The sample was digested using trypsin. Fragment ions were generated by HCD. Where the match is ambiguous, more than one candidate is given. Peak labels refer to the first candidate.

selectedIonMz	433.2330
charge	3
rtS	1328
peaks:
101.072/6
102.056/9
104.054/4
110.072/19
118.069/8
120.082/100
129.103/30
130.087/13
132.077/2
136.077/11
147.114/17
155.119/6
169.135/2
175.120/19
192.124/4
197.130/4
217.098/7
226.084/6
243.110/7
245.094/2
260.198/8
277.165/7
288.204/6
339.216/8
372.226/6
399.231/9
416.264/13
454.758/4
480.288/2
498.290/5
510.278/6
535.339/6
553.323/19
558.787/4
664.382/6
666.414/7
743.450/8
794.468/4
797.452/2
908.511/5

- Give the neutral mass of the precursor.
  The expression (m/z − 1.00728) × 3 evaluates to 1296.677 Da.

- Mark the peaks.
  101.07 imm Q | 110.07 imm H | 120.08 imm F | 175.12 y1 | 243.11 int. NQ | 245.09 b2-NH3 | 277.17 y4 2+ | 288.20 y2 | 416.26 y3 | 454.76 y7 2+ | 510.28 y8-NH3 2+ | 553.32 y4 | 666.41 y5 | 794.47 y6 | 908.51 y7

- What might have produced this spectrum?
  FNQNQLHQLR
Conf.: very strong, 99%

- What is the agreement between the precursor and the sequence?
  Calc. m/z 433.2302, error +6.5 ppm.